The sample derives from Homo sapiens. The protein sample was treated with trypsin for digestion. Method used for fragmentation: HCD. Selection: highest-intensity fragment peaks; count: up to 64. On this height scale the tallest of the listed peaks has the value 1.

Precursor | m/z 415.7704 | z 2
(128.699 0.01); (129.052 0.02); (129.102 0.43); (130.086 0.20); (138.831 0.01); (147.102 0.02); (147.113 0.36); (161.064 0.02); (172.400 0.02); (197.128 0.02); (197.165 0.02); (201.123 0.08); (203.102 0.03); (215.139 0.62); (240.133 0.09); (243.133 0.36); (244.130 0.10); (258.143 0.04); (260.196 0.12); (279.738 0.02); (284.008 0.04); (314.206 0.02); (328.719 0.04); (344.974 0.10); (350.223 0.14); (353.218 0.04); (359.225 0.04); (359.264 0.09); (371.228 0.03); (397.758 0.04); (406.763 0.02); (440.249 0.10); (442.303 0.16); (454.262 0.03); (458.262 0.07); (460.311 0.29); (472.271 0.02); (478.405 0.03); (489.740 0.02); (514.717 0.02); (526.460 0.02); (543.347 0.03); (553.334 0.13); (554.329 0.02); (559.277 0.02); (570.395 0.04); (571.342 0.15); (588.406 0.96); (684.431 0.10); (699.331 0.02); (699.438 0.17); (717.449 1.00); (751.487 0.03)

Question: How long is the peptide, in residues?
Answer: 7 amino acid residues.

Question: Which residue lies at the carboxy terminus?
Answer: Residue: lysine (K).

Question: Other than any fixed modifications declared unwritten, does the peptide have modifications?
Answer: No, none to report.

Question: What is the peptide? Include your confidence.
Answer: IEKTVIK
Estimated probability: 0.99

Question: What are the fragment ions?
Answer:
mz,ion
717.449,y6
588.406,y5
215.139,a2
129.102,y1-H2O
147.113,y1
243.133,b2
460.311,y4
130.086,y1-NH3
699.438,y6-H2O
442.303,y4-H2O
571.342,b5
350.223,y6-H2O^2
553.334,b5-H2O
260.196,y2
684.431,b6
240.133,internal EK-H2O
359.264,y3
201.123,internal TV
458.262,internal EKTV
359.225,y6^2
353.218,b3-H2O
258.143,internal EK
570.395,y5-H2O
543.347,a5
371.228,b3
454.262,b4-H2O
472.271,b4
314.206,internal TVI
406.763,precursor-H2O^2

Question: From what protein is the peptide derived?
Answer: Scaffold attachment factor B2 (SAFB2, Q14151), residues 518 to 524.